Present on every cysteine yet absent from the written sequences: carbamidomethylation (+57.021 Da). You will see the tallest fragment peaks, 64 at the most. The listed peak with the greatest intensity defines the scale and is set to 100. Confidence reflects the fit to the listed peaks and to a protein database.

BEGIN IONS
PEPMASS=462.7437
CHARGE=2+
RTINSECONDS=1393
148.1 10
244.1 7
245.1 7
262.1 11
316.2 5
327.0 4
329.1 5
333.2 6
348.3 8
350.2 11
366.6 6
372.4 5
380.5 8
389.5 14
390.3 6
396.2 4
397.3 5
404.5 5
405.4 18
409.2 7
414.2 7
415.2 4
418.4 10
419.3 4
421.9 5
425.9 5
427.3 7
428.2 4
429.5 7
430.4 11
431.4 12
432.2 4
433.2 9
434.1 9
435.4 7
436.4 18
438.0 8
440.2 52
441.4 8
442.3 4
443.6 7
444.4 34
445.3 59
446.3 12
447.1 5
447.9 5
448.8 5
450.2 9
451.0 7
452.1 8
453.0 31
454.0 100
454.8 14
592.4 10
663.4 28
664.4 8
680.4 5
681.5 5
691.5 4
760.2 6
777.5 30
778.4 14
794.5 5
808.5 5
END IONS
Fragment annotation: y1 148.1, y2-H2O 244.1, y2-NH3 245.1, y2 262.1, y3-NH3 316.2, y3 333.2, b3 350.2, parent-H2O++ 454.0, b5 592.4, b6 663.4, b6 M+1 664.4, b7 777.5, b7 M+1 778.4
Best match: VIHELANE, 98%
Modifications: none
Chemical formula: C40H65N11O14
Monoisotopic mass: 923.4712 Da
Error: +1.7 ppm
Bond coverage: 4 of 7
From protein: DNA topoisomerase 2-beta (TOP2B, Q02880)
Species: Homo sapiens
Observed mass: 923.473 Da
Peptide ends: one end was not made by the enzyme
Residues whose order the peaks leave open: V1-H3, E4-L5

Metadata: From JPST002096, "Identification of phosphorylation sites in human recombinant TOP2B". The biological material was derived from Homo sapiens. In vitro kinase assay, SDS-PAGE, TOP2B band excised; in-gel reduction (TCEP), alkylation (iodoacetamide), trypsin digestion; nano C18 LC, 60 min gradient; LTQ-Orbitrap Velos Pro, positive mode, top-10 data-dependent CID; Mascot phosphosite search. Sample conditions: strain: HEK293 (protein source); material: recombinant deubiquitinated TOP2B protein, gel band; method: nano C18 LC-MS/MS, LTQ-Orbitrap Velos Pro, CID top-10. The proteins had been digested by trypsin. Note that fragmentation was by CID. MS2 resolution: low (0.5 m/z tolerance).